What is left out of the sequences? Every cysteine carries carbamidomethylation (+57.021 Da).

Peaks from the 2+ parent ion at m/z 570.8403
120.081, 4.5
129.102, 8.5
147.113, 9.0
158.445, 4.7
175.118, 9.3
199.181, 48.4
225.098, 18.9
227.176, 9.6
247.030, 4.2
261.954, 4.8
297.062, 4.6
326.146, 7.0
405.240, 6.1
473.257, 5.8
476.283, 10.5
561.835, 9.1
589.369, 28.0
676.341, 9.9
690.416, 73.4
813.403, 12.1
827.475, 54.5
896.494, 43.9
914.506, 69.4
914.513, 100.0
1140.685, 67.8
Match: LISHTILTSR - confident
Mods: none
Explained intensity: 62%
Species: Trichoplusia ni
Precursor neutral mass: 1139.666 Da
Interpreted peaks: y6 at 690.42 | y8 at 914.51 | y7 at 827.48 | a2 at 199.18 | y8-H2O at 896.49 | y5 at 589.37 | internal SH at 225.10 | y4 at 476.28 | b2 at 227.18 | y1 at 175.12 | precursor-H2O²⁺ at 561.84 | internal SHT at 326.15 | y7-H2O²⁺ at 405.24

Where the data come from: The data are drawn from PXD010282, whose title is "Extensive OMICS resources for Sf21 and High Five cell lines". The study's record names Spodoptera frugiperda and Trichoplusia ni. Sample conditions: strain: High Five; material: cells; extract: tryptic peptides, high pH reversed-phase prefractionated; method: MaxQuant Andromeda peak list, HCD FTMS. Protease: trypsin. These are deconvoluted peaks, so an ion of higher charge, the precursor included, can appear at its 1+ m/z.